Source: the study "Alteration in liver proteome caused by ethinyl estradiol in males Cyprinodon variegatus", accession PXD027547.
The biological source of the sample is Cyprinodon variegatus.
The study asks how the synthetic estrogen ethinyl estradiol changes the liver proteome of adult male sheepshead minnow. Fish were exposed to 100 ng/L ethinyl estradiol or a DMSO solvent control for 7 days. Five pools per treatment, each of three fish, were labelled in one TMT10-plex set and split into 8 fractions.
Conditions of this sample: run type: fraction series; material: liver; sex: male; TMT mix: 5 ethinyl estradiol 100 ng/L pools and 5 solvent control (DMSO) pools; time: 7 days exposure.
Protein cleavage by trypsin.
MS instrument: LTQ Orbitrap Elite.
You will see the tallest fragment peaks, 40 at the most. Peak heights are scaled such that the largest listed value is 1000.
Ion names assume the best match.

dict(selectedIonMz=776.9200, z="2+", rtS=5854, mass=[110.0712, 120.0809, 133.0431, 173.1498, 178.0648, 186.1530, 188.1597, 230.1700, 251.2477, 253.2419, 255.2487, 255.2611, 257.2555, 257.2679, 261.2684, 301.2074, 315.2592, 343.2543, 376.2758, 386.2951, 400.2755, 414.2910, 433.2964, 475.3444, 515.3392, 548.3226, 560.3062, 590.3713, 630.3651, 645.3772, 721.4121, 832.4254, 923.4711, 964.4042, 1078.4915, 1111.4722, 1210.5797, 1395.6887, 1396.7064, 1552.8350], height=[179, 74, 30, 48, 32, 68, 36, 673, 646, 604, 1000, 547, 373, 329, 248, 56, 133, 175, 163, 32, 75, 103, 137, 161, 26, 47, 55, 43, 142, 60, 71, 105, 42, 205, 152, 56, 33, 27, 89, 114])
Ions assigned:
230.1700: cleaved tag
343.2543: b(1)
376.2758: y(1)
475.3444: y(2)
1078.4915: b(8)
630.3651: b(4)
315.2592: a(1)
1552.8350: precursor
832.4254: b(6)
414.2910: b(2)
721.4121: y(4)
590.3713: y(3)
923.4711: y(6)
1210.5797: y(9)
386.2951: a(2)
515.3392: b(3)
Possible identities:
1. [TMT6plex]-LATDSDMDVK[TMT6plex]	99%
Monoisotopic mass: 1551.8220 Da
Error: +2.2 ppm
Explained intensity: 30%
Backbone bonds with an ion: 8 of 9
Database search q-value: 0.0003
From protein: Protein phosphatase 2, regulatory subunit A, beta a (A0A3Q2EBT7)